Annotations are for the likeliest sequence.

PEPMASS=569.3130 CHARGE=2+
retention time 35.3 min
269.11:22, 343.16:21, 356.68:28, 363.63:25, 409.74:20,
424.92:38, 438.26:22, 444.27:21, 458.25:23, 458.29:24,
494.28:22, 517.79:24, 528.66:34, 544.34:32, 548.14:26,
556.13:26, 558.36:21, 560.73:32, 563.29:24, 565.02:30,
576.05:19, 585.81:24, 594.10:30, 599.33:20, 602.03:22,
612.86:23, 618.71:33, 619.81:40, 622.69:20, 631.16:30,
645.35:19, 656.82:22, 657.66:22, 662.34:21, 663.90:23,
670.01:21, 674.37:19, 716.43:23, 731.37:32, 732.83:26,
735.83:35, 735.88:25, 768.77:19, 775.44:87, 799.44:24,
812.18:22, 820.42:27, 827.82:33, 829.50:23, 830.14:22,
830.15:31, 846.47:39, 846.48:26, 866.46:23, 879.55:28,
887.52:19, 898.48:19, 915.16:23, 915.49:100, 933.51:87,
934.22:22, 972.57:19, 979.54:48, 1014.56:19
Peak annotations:
458.25,b9-H2O²⁺
662.34,b6
775.44,b7
846.47,b8
866.46,y8
915.49,b9-H2O
933.51,b9
979.54,y9
1014.56,b10-H2O
Top hit: ASLDKFLASVS (prob. 50%); or ASLDKFIASVS (prob. 50%)
Neutral mass: 1136.611 Da

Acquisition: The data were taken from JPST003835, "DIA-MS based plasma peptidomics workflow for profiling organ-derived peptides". Origin (species): Mus musculus. Sample details: material: liver; extract: endogenous peptide extract. Peptides analyzed as is, no protease digest. Run on timsTOF HT.